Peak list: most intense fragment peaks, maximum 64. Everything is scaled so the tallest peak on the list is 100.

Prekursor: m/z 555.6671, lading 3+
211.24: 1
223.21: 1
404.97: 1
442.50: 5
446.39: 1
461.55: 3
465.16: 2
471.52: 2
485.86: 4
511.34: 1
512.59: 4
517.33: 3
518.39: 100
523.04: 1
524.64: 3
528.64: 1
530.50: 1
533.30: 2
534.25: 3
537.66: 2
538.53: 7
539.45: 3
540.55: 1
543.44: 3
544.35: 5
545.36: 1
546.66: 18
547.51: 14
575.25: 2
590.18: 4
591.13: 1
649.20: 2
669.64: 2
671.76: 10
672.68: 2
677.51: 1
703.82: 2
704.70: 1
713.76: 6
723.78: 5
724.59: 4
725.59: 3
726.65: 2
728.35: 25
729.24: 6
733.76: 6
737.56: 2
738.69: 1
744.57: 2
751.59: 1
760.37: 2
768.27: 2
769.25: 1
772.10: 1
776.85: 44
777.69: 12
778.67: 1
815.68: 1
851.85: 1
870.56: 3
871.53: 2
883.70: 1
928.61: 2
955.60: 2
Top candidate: IPLYLHIANLAGNKK - 99%
PTMs: none | Theoretical neutral mass: 1663.9774 Da | Error: +1.3 ppm | Bonds covered: 7 of 14 | Species: Selaginella moellendorffii | Neutral mass: 1663.979 Da
Fragment matches: 461.55 b8++; 517.33 y5; 518.39 b9++; 590.18 y11++; 671.76 y12++; 728.35 y13++; 744.57 y7; 776.85 y14++

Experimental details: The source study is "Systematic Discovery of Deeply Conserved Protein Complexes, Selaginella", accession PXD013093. The material is from Selaginella moellendorffii. Conditions of this sample: run type: fraction series; material: green tissue; extract: native protein extract, size exclusion chromatography; fraction: SEC fraction 23. Digest: trypsin. The spectra were recorded on Orbitrap Fusion Lumos. Fragment tolerance: 0.5 m/z.